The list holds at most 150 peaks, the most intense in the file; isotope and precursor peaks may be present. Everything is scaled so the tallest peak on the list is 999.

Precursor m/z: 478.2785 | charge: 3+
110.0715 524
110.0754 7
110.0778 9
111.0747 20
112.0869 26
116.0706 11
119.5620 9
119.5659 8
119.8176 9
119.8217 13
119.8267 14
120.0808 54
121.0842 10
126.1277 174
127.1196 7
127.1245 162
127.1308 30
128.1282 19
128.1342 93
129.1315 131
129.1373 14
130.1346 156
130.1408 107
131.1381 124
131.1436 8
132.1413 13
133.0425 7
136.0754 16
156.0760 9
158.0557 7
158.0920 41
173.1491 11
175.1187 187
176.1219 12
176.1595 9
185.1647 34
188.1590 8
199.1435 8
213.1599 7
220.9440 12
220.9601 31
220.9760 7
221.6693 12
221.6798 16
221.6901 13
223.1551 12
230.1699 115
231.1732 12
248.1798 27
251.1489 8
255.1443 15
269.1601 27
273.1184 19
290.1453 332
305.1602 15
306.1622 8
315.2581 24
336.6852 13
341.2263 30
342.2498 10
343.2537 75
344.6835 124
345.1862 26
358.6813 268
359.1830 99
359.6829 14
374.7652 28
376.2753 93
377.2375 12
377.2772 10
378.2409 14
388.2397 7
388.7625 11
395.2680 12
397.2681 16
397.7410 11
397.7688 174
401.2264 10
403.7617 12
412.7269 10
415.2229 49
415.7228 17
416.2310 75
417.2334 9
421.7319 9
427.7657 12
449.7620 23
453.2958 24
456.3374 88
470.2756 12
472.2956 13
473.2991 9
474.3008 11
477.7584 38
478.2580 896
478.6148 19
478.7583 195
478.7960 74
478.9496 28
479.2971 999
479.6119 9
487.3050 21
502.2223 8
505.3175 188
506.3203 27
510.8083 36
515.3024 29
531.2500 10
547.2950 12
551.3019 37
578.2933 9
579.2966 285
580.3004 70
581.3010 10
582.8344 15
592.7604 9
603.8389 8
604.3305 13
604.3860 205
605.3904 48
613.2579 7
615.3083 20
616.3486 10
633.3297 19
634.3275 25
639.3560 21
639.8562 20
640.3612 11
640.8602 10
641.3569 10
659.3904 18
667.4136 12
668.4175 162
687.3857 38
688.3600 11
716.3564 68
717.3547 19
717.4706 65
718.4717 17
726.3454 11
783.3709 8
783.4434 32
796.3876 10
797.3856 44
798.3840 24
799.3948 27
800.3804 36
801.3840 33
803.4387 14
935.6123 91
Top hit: (tmt)-DAYHLVEK(tmt) (confidence 99%)
PTMs: a TMT 6/10/11-plex tag on the N-terminus and a TMT 6/10/11-plex tag on K8 | Matched intensity: 42% | Cleavages seen: 6 of 7 | Protein: RelA/SpoT domain-containing protein (E8L03_09400, A0ABX6NEV4)
Peak identities:
mz,ion
110.0715,imm H
111.0747,imm H 13C
126.1277,tag reporter
127.1196,tag reporter
127.1245,tag reporter
127.1308,tag reporter
128.1282,tag reporter
128.1342,tag reporter
129.1315,tag reporter
129.1373,tag reporter
130.1346,tag reporter
130.1408,tag reporter
131.1381,tag reporter
131.1436,tag reporter
132.1413,tag reporter 13C
136.0754,imm Y
185.1647,int. LV-CO
213.1599,int. LV
223.1551,int. HL-CO
230.1699,tag ion
231.1732,tag ion 13C
251.1489,int. HL
358.6813,b4 2+
359.1830,b4 2+ 13C
359.6829,b4 2+ 13C2
376.2753,y1
377.2772,y1 13C
388.2397,a2
415.2229,b5 2+
415.7228,b5 2+ 13C
416.2310,b2
417.2334,b2 13C
427.7657,y5 2+
487.3050,y2-H2O
505.3175,y2
506.3203,y2 13C
551.3019,a3
579.2966,b3
580.3004,b3 13C
581.3010,b3 13C2
604.3860,y3
605.3904,y3 13C
688.3600,a4
716.3564,b4
717.3547,b4 13C
717.4706,y4
718.4717,y4 13C

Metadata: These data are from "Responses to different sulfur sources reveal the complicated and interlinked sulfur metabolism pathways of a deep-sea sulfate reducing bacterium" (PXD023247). Sample from Oceanidesulfovibrio marinus. A sulfate-reducing bacterium isolated from deep-sea cold seep sediment was grown in sulfate-reducing medium with different added sulfur sources (sulfate, thiosulfate, sulfite, sulfide) or incubated in situ at a cold seep versus the laboratory, and its proteome was compared by TMT-labelled quantitative proteomics. The runs are high-pH reverse-phase fractions of a pooled TMT-labelled peptide mixture. Sample conditions: run type: fraction series; strain: CS1; material: cells. The proteins were cleaved with trypsin. MS/MS on Q Exactive Plus, fragmentation by HCD.